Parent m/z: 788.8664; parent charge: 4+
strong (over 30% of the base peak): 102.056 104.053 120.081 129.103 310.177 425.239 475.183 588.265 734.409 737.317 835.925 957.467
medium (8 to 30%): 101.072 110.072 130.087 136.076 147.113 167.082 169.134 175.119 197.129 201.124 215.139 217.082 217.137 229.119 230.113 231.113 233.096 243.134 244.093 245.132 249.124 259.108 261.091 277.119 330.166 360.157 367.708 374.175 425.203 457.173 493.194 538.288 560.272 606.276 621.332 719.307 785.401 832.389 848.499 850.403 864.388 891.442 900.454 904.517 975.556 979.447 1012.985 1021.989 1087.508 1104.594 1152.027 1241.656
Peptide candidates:
1. EFTDLMIEMEDQTNDVHEAGIPVLDYK, confident
Chemical formula: C137H210N32O49S2
Monoisotopic mass: 3151.4366 Da
Bonds covered: 19 of 26
From protein: Plexin-B2 (PLXNB2, O15031)
Residues: 1252-1278
Species: Homo sapiens
Assigned peaks:
mz,ion
734.409,y6
310.177,y2
104.053,immonium M
120.081,immonium F
102.056,a1
475.183,b4-H2O
588.265,b5-H2O
957.467,y17(2+)
129.103,y1-H2O
425.239,internal PVLD
737.317,b6
835.925,y15(2+)
249.124,a2
891.442,y16-NH3(2+)
538.288,y4
425.203,y3
243.134,internal IE
217.137,internal LM-CO
606.276,b5
261.091,internal EM
719.307,b6-H2O
1021.989,y18(2+)
360.157,b3-H2O
147.113,y1
136.076,immonium Y
367.708,y6(2+)
975.556,y9
1241.656,y11
233.096,internal EM-CO
215.139,internal IE-CO
1087.508,y19(2+)
330.166,internal TDL
1104.594,y10
374.175,internal MIE
904.517,y8
245.132,internal LM
197.129,internal PV
217.082,internal TD
850.403,b7
979.447,b8
169.134,internal PV-CO
621.332,y11(2+)
230.113,internal QT
110.072,immonium H
785.401,y14(2+)
244.093,internal DQ
229.119,internal DL
130.087,y1-NH3
493.194,b4
259.108,b2-H2O
1152.027,y20(2+)
1012.985,y18-H2O(2+)
201.124,internal DL-CO
832.389,b7-H2O
277.119,b2
101.072,immonium Q

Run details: The sample is from Homo sapiens. Recorded for this sample: material: bladder tissue; method: LC-MS/MS, Q Exactive HF. The enzyme used for digestion was trypsin. The experiment used HCD for fragmentation.